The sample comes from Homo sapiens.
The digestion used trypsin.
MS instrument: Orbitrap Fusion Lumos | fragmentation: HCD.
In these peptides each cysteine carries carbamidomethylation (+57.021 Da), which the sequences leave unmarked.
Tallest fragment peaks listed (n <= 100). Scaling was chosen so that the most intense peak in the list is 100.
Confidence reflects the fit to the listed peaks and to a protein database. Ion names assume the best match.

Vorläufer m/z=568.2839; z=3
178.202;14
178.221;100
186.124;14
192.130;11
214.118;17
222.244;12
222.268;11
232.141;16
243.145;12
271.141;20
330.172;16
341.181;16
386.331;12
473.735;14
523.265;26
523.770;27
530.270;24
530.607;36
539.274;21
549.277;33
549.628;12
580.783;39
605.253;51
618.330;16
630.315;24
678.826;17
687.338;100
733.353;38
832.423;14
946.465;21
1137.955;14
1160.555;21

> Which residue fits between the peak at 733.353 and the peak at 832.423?
The gap comes to 99.070. The residue that fits is valine (V), residue mass 99.068.

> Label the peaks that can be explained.
232.141 → y2
605.253 → y5
733.353 → y6
832.423 → y7
946.465 → y8
473.735 → y8++
523.265 → y9++
1160.555 → y10
580.783 → y10++
630.315 → y11++
687.338 → y12++
539.274 → y13+++
330.172 → b2
678.826 → y12-NH3++
186.124 → internal NV-CO
214.118 → internal NV
523.770 → y9++ isotope

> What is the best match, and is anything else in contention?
{"SK(gg)NVDVNVKDEEGR": "very high, 99%"}